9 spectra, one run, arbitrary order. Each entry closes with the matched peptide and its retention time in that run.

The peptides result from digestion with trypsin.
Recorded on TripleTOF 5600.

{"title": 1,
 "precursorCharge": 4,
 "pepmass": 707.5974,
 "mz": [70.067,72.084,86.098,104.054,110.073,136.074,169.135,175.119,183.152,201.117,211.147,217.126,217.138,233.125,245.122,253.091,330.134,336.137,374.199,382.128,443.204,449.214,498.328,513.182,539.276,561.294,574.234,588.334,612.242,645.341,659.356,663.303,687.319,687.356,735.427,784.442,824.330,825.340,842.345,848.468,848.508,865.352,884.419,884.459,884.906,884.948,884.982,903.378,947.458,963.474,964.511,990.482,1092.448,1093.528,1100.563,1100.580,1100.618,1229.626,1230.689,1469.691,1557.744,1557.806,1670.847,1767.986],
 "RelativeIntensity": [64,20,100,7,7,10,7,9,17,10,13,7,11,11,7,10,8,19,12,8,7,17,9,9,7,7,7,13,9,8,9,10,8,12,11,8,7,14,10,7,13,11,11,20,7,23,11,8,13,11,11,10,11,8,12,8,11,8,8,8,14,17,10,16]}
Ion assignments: 175.119 (y1) | 588.334 (y5) | 735.427 (y6) | 848.508 (y7) | 1100.580 (y9) | 1229.626 (y10) | 1557.744 (y13) | 1670.847 (y14) | 884.459 (y15++) | 245.122 (b2) | 574.234 (b5) | 687.356 (b6) | 947.458 (b8) | 990.482 (b17++) | 1469.691 (y12-NH3) | 217.138 (a2) | 183.152 (int(IP-CO)) | 211.147 (int(IP)) | 253.091 (int(HD)) | 330.134 (int(VDD)) | 539.276 (int(PIAQE)) | 70.067 (immonium P) | 86.098 (immonium L/I) | 104.054 (immonium M) | 110.073 (immonium H) | 136.074 (immonium Y) | 884.948 (y15++ iso1)
Candidate: MLVDDIPYLPIAQEEHDLFAQTLR (99%)
Recorded at 90.1 min

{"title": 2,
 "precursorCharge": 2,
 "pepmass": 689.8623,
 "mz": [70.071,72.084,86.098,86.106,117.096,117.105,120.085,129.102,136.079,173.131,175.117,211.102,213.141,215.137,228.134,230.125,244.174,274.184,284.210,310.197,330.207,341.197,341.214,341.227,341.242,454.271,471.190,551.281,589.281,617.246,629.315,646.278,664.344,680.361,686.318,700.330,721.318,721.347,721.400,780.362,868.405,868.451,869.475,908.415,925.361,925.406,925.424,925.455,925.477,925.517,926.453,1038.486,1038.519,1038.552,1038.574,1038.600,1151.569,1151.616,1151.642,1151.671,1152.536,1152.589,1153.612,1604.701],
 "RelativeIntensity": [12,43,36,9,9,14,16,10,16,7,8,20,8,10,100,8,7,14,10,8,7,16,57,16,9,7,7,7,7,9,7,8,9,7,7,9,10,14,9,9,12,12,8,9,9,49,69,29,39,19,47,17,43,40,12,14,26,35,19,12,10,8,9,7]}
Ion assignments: 175.117 (y1) | 274.184 (y2) | 664.344 (y5) | 721.347 (y6) | 868.451 (y7) | 925.455 (y8) | 1038.552 (y9) | 1151.616 (y10) | 228.134 (b2) | 341.214 (b3) | 908.415 (y8-NH3) | 211.102 (b2-NH3) | 86.098 (immonium L/I)
Candidate: VQLIGFGNFEVR (99%)
Recorded at 116.2 min

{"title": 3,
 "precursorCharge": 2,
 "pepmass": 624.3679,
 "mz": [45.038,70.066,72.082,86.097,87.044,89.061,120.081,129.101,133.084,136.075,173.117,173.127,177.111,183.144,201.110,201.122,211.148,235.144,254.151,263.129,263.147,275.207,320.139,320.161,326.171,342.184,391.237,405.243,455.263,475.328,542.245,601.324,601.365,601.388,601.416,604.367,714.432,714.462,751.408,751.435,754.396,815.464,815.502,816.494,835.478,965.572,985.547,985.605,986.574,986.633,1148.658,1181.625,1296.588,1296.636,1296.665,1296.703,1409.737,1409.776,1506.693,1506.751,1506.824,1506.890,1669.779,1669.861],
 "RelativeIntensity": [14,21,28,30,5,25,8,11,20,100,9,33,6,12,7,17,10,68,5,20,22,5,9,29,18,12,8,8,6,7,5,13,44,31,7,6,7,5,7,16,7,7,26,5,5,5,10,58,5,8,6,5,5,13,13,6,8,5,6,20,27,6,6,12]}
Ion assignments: 391.237 (y3) | 601.365 (y5) | 714.462 (y6) | 815.502 (y7) | 985.605 (y9) | 1148.658 (y10) | 263.147 (b2) | 320.161 (b3) | 129.101 (y1-H2O) | 235.144 (a2) | 211.148 (int(IP)) | 342.184 (int(PLM)) | 455.263 (int(IPLM)) | 70.066 (immonium P) | 72.082 (immonium V) | 86.097 (immonium L/I) | 136.075 (immonium Y) | 816.494 (y7 iso1)
Candidate: VYGLTIPLMLK (99%)
Probably co-isolated: SLYPLDTDTIFESLKK, 3+, precursor 623.99. Ions: 201.122 (b2) | 275.207 (y2) | 475.328 (y4) | 604.367 (y5) | 751.435 (y6) | 965.572 (y8) | 1181.625 (y10) | 1296.665 (y11) | 1409.737 (y12) | 1669.861 (y14)
Recorded at 79.4 min

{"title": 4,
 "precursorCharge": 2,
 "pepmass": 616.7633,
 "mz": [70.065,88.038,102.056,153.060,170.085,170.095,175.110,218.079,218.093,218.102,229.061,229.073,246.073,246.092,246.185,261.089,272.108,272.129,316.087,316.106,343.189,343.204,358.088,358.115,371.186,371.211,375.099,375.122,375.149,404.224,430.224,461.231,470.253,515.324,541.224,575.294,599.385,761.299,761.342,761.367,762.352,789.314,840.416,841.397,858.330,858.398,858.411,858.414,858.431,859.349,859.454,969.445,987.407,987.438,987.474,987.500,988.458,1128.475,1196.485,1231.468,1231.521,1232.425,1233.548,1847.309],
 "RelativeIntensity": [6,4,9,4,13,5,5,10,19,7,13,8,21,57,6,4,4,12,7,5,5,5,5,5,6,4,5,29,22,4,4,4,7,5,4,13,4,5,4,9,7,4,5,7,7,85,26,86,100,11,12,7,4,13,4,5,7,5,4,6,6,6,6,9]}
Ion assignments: 404.224 (y3) | 461.231 (y4) | 575.294 (y5) | 761.342 (y7) | 858.411 (y8) | 987.438 (y9) | 246.092 (b2) | 375.122 (b3) | 840.416 (y8-H2O) | 841.397 (y8-NH3) | 969.445 (y9-H2O) | 229.061 (b2-NH3) | 358.115 (b3-NH3) | 218.093 (a2) | 70.065 (immonium P) | 102.056 (immonium E)
Candidate: NMEPGENGQTR (99%)
Recorded at 39.8 min

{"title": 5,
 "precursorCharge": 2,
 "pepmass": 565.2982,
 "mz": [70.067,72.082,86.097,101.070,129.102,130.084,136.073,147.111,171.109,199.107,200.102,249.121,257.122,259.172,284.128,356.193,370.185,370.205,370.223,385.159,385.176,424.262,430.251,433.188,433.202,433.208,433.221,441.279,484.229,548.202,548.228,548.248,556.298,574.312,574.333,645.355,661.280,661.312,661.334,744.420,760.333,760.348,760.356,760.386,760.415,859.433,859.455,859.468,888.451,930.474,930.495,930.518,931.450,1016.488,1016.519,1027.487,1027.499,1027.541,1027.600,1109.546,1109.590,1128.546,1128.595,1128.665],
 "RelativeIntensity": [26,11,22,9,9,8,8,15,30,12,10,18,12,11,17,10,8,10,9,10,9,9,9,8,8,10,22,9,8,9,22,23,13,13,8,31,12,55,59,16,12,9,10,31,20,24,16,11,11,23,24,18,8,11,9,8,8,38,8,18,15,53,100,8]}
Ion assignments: 433.221 (y4) | 548.248 (y5) | 661.334 (y6) | 760.386 (y7) | 888.451 (y8) | 1016.519 (y10) | 171.109 (b2) | 370.205 (b4) | 556.298 (parent-H2O++) | 257.122 (int(GAQ)) | 356.193 (int(GAQV)) | 72.082 (immonium V) | 86.097 (immonium L/I) | 101.070 (immonium Q)
Candidate: LGAQVLDSNGR (98%)
Probably co-isolated: TPADVAEQAVK, 2+, precursor 564.80. Ions: 147.111 (y1) | 199.107 (b2) | 385.176 (b4) | 645.355 (y6) | 744.420 (y7) | 859.455 (y8) | 930.495 (y9) | 1027.541 (y10)
Recorded at 51.5 min

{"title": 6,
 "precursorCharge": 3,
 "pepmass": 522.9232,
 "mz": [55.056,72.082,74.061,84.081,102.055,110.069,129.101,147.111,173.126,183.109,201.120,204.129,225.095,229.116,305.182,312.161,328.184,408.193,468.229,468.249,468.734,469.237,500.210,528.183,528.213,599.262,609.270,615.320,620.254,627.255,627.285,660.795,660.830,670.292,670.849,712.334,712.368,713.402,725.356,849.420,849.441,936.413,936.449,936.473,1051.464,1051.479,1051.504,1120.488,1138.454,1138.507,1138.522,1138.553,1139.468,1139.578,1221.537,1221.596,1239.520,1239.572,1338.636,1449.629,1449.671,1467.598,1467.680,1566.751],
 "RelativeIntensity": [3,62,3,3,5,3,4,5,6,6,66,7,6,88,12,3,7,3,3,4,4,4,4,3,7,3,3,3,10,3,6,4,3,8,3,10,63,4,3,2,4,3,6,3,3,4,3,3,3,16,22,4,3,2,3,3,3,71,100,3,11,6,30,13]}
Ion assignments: 147.111 (y1) | 74.061 (y1++) | 204.129 (y2) | 305.182 (y3) | 468.249 (y4) | 615.320 (y5) | 712.368 (y6) | 849.420 (y7) | 936.449 (y8) | 468.734 (y8++) | 1051.479 (y9) | 1138.522 (y10) | 1239.572 (y11) | 1338.636 (y12) | 1467.680 (y13) | 229.116 (b2) | 328.184 (b3) | 129.101 (y1-H2O) | 1120.488 (y10-H2O) | 1221.537 (y11-H2O) | 660.830 (y12-H2O++) | 1449.671 (y13-H2O) | 725.356 (y13-H2O++) | 201.120 (a2) | 1566.751 (parent) | 225.095 (int(SH)) | 408.193 (int(PFY)) | 72.082 (immonium V) | 84.081 (immonium K-NH3) | 102.055 (immonium E) | 110.069 (immonium H) | 469.237 (y8++ iso1)
Candidate: VEVTSDSHPFYTGK (99%)
Recorded at 54.9 min

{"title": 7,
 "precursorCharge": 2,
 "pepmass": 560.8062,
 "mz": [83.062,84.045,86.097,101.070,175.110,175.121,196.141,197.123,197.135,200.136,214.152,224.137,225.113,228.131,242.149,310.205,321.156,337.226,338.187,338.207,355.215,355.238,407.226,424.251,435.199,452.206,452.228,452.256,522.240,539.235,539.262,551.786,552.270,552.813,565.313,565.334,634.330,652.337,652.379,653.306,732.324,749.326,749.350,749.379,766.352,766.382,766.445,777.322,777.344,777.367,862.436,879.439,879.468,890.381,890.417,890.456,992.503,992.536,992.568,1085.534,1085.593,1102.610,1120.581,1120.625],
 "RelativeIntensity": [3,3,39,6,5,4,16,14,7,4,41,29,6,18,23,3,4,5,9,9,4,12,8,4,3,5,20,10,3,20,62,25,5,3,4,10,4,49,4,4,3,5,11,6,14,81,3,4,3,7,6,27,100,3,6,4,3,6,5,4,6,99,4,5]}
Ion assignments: 175.121 (y1) | 338.187 (y2) | 452.228 (y3) | 539.262 (y4) | 652.337 (y5) | 766.382 (y6) | 879.468 (y7) | 992.568 (y8) | 242.149 (b2) | 355.238 (b3) | 321.156 (y2-NH3) | 435.199 (y3-NH3) | 522.240 (y4-NH3) | 634.330 (y5-H2O) | 749.350 (y6-NH3) | 862.436 (y7-NH3) | 224.137 (b2-H2O) | 337.226 (b3-H2O) | 338.207 (b3-NH3) | 452.256 (b4-NH3) | 565.334 (b5-NH3) | 652.379 (b6-NH3) | 766.445 (b7-NH3) | 101.070 (a1) | 214.152 (a2) | 551.786 (parent-H2O++) | 1120.625 (parent) | 228.131 (int(LN)) | 84.045 (immonium Q-NH3) | 86.097 (immonium L/I)
Candidate: QLLNLSNYR (99%)
Recorded at 63.5 min

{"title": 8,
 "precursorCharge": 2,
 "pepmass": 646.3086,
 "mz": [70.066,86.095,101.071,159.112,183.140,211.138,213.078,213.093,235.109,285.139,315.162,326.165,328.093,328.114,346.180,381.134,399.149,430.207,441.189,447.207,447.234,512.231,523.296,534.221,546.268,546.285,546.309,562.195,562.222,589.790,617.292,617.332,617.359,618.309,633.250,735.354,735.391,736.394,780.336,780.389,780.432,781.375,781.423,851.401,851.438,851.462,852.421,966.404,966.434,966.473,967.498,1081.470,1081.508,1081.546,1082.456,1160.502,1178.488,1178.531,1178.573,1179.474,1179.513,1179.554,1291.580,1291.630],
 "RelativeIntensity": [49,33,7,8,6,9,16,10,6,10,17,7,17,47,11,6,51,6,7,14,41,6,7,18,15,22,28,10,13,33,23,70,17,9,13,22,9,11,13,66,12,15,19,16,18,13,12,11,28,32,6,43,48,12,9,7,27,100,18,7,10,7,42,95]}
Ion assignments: 346.180 (y3) | 447.234 (y4) | 546.309 (y5) | 617.332 (y6) | 780.389 (y7) | 851.438 (y8) | 966.473 (y9) | 1081.508 (y10) | 1178.531 (y11) | 589.790 (y11++) | 211.138 (b2) | 326.165 (b3) | 441.189 (b4) | 512.231 (b5) | 430.207 (y4-NH3) | 1160.502 (y11-H2O) | 1291.630 (parent) | 235.109 (int(AY)) | 328.114 (int(PDD)) | 399.149 (int(PDDA)) | 633.250 (int(PDDAYA)) | 70.066 (immonium P) | 86.095 (immonium L/I)
Candidate: IPDDAYAVTGNR (99%)
Recorded at 53.1 min

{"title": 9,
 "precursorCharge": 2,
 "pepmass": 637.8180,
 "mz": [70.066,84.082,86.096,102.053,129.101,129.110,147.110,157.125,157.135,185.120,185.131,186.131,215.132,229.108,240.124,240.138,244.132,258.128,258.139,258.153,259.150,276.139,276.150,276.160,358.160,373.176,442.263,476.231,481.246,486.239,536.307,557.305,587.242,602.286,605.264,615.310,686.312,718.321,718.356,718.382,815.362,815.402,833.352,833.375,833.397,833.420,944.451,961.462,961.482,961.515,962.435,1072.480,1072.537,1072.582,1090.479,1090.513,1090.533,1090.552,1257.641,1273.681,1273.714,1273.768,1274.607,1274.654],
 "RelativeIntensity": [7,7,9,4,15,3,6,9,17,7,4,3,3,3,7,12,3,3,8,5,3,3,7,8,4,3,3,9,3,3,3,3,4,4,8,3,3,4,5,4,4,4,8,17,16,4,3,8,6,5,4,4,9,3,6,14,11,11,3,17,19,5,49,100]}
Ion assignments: 147.110 (y1) | 276.160 (y2) | 476.231 (y4) | 605.264 (y5) | 718.356 (y6) | 833.397 (y7) | 961.482 (y8) | 481.246 (y8++) | 1090.533 (y9) | 602.286 (y10++) | 185.131 (b2) | 442.263 (b4) | 557.305 (b5) | 129.101 (y1-H2O) | 258.139 (y2-H2O) | 815.362 (y7-H2O) | 944.451 (y8-NH3) | 1072.537 (y9-H2O) | 157.135 (a2) | 1274.654 (parent) | 358.160 (int(DIE)) | 373.176 (int(EKD)) | 84.082 (immonium K-NH3) | 86.096 (immonium L/I) | 102.053 (immonium E)
Candidate: AIEKDIEAEEK (99%)
Recorded at 51.7 min